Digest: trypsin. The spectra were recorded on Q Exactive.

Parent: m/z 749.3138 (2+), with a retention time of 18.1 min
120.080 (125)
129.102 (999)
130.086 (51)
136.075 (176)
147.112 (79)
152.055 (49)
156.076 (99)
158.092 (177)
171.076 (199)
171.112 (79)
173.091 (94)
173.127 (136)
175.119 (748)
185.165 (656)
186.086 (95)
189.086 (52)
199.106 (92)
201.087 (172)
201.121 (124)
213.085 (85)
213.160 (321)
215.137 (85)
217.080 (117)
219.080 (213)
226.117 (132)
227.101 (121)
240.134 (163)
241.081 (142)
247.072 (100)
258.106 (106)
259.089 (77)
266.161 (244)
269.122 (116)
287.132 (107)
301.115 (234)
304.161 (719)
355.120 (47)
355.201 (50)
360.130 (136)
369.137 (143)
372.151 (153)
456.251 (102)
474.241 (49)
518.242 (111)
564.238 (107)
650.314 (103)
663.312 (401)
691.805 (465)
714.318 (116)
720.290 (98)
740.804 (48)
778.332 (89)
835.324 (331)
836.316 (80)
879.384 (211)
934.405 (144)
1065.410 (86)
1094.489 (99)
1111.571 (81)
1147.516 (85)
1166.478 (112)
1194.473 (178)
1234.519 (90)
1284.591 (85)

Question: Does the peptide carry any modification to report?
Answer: Negative.

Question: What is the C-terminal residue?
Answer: The residue is arginine (R).

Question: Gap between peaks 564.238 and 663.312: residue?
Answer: The gap equals 99.074 and corresponds to valine (V), which has a residue mass of 99.068.

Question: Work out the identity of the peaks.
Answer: 175.12 = y1, 304.16 = y2, 691.81 = y11^2, 663.31 = y5, 835.32 = b7, 219.08 = a2, 879.38 = y7, 1194.47 = b10, 158.09 = y1-17, 934.41 = b8, 1166.48 = a10, 518.24 = y8^2, 287.13 = y2-17, 564.24 = y4, 247.07 = b2, 720.29 = b6, 1234.52 = y10-17, 778.33 = y6, 1147.52 = y9-17, 740.80 = p-17^2

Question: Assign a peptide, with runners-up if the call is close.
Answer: DMSERTDVMEER
Estimated probability: 90%

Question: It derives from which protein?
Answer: DJ-1/PfpI domain-containing protein (AA0117_g2029, A0A4Q4NR28, Alternaria alternata), residues 171 to 182 (other genes whose proteins hold it: 1).